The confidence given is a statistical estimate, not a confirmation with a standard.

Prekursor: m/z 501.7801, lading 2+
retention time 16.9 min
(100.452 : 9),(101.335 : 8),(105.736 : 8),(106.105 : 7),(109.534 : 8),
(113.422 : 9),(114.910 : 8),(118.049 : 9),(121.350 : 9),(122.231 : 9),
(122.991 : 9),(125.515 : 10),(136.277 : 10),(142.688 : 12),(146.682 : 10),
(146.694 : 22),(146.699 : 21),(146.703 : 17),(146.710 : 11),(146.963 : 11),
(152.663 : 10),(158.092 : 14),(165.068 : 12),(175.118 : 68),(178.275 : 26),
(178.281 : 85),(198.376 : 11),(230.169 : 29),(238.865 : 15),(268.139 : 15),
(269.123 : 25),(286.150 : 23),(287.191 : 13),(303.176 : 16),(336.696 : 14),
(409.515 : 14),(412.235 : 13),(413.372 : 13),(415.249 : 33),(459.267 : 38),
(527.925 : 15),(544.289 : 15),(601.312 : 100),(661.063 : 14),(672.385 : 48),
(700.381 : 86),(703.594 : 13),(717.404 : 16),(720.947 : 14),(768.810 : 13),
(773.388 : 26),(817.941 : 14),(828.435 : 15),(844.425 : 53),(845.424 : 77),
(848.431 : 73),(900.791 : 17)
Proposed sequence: [TMT6plex]-GQEGVQR
Reliability: near certain
Other candidates: none
Mods: a TMT 6/10/11-plex tag on the N-terminus
Formula: C38[13C]4H72N13[15N]O14
Error: -0.0 ppm
Bonds covered: 6 of 6
Protein: Complement C3 (C3, A0A8C0NYP3)
Residues: 1003-1009
Observed mass: 1001.546 Da
Order not shown by the fragments: none
Ions assigned: 158.092 (y1-NH3), 175.118 (y1), 230.169 (whole tag), 286.150 (y2-NH3), 287.191 (b1), 303.176 (y2), 415.249 (b2), 459.267 (y4), 544.289 (b3), 601.312 (b4), 672.385 (a5), 700.381 (b5), 828.435 (b6)

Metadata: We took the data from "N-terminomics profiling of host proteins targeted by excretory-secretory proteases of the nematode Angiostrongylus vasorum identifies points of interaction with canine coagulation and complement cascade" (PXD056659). Organisms in this study: Canis lupus familiaris and Angiostrongylus vasorum. Sample details: material: serum; health: healthy; tmt channels: Angiostrongylus vasorum ESP-treated and PBS control, 5 dogs each; extract: post-polymer N-terminal peptides (TAILS). Proteins were digested with trypsin. Spectra from Orbitrap Fusion Lumos, fragmentation method HCD.